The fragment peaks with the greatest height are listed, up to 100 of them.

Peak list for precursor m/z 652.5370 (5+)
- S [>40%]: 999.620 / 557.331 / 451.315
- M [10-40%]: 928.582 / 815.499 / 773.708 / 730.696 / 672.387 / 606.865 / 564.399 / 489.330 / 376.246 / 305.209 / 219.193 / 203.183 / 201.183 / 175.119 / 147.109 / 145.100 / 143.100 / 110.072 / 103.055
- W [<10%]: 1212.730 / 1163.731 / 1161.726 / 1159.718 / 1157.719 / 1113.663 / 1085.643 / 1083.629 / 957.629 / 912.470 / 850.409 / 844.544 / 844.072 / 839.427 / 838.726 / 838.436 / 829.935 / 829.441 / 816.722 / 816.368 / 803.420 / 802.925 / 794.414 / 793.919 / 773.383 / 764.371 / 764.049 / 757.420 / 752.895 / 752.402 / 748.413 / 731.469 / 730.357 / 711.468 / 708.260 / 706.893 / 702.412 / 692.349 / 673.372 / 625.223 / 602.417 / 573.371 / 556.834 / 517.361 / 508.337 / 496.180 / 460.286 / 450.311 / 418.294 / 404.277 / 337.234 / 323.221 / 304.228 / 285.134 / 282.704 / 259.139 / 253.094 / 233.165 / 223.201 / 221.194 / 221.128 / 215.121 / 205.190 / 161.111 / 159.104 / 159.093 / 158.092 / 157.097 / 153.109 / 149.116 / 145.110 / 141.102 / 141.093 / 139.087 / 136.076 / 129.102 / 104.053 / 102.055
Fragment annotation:
mz,ion
451.315,y_1
564.399,y_2
282.704,y_2²⁺
711.468,y_3
418.294,b_1
517.361,b_2
337.234,b_3²⁺
1113.663,b_7
557.331,b_7²⁺
1212.730,b_8
606.865,b_8²⁺
672.387,b_9²⁺
752.402,b_10²⁺
802.925,b_11²⁺
838.436,b_12²⁺
692.349,b_15³⁺
730.357,b_16³⁺
773.383,b_17³⁺
793.919,b_11-H2O²⁺
794.414,b_11-NH3²⁺
829.441,b_12-H2O²⁺
829.935,b_12-NH3²⁺
496.180,internal-HDNE
102.055,Imm-E
104.053,Imm-M
110.072,Imm-H
305.209,intact tag
730.696,b_16³⁺ iso1
803.420,b_11²⁺ iso1
Best hit: (+304.21)-LVRPEVDVMC(+57.02)TAFHDNEETFLK(+304.21), probability 99%
Mods: an iTRAQ 8-plex tag on the N-terminus, carbamidomethylation on C10 and an iTRAQ 8-plex tag on K22 | Formula: C130[13C]14H228N36[15N]2O43S2 | Monoisotopic mass: 3257.6674 Da | Backbone bonds with an ion: 15 of 21 | Species: Homo sapiens | Precursor neutral mass: 3257.649 Da

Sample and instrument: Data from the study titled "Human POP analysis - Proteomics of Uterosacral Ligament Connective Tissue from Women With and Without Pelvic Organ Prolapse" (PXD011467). The sample was obtained from Homo sapiens. Recorded for this sample: material: uterosacral ligament connective tissue. Proteins were cut into peptides with trypsin. The measurements were made on Q Exactive.